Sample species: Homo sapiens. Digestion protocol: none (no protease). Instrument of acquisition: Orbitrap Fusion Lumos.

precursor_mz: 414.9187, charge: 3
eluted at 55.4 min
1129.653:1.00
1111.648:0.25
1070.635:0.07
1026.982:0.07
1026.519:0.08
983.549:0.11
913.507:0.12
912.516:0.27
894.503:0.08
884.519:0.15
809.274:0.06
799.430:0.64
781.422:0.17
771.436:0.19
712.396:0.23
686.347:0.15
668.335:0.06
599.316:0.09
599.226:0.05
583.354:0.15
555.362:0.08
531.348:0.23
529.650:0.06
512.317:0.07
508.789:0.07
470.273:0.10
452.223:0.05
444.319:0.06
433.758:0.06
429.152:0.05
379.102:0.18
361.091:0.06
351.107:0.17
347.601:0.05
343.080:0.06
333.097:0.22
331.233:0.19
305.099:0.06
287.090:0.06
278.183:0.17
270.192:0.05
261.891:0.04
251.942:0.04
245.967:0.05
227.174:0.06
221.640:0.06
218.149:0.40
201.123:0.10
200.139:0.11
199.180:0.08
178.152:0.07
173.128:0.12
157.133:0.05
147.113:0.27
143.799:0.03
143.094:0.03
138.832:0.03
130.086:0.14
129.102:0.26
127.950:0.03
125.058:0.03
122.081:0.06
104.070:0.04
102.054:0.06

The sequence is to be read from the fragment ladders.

The precursor ion (m/z 414.9187, charge 3+) has a neutral mass of 1241.734 Da.

y series (read from the C-terminus; start 19.018, water plus a proton):
y1 147.113: +128.095 = K
y2 218.149: +71.036 = A
y3 331.233: +113.084 = L/I
y4 444.319: +113.086 = L/I
y5 531.348: +87.029 = S
y? 1129.653: +598.305 = a stretch of undetermined residues
Last y ion to whole peptide (MH+): 113.09 = L/I

b ladder, starting at 1.007 for a proton, read from the N-terminus:
b2 227.174: +226.167 = a gap consistent with L/I + L/I
b4 512.317: +285.143 = tentatively E + R, or V + W, order unknown
b5 583.354: +71.037 = A
b6 712.396: +129.042 = E
b7 799.430: +87.034 = S
b8 912.516: +113.086 = L/I
Between the last b ion and the whole peptide (MH+ - H2O): 312.21 = a gap consistent with R + R

From b 227.174, y 1129.653 and the neutral mass: 113.08 = L/I

These steps get as far as LL<gap 285.143>AESLLAK, leaving the gaps open. Each L may be isoleucine.

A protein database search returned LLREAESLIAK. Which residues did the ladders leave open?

RE weighs 285.144, for the gap of 285.143.
The peptide's calculated mass is 1241.734 Da.

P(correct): 99%
Fragment matches:
mz,ion
1129.653,y10
799.430,b7
218.149,y2
147.113,y1
912.516,b8
129.102,y1-18
1111.648,y10-18
531.348,y5
712.396,b6
771.436,a7
331.233,y3
781.422,b7-18
583.354,b5
884.519,a8
130.086,y1-17
200.139,y2-18
201.123,y2-17
470.273,internal LREA
199.180,a2
555.362,a5
894.503,b8-18
508.789,y9^2
512.317,b4
227.174,b2
102.054,immonium E
444.319,y4
270.192,internal LR